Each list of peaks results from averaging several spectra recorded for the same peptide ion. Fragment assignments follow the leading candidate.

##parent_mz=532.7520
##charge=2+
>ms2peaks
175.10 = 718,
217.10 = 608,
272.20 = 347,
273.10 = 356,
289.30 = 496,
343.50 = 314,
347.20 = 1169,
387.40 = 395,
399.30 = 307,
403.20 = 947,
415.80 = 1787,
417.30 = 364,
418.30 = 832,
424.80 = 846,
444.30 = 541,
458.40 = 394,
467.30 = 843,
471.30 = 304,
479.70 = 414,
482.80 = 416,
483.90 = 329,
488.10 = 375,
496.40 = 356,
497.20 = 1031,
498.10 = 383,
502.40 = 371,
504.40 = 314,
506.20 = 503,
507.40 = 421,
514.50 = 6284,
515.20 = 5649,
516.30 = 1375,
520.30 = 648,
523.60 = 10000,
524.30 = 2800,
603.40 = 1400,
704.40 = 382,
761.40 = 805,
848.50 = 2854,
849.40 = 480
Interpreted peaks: 175.10 (y1); 289.30 (y2); 403.20 (y3); 516.30 (y4); 603.40 (y5); 704.40 (y6); 761.40 (y7); 848.50 (y8); 424.80 (y8^2+); 217.10 (b2); 272.20 (y2-NH3); 415.80 (y8-H2O^2+); 444.30 (b5-H2O); 523.60 (p-H2O^2+); 849.40 (y8 isotope)
Peptide: SESGTSLNNR - near certain, 99%
Molecular formula: C40H69N15O19
Calculated mass: 1063.4894 Da
Intensity explained: 48%
Stretches of unproven order: S1-E2

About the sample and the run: Species sampled: Schizosaccharomyces pombe. Precursors were fragmented using CID. The fragment scans are low resolution (about ±0.5 m/z).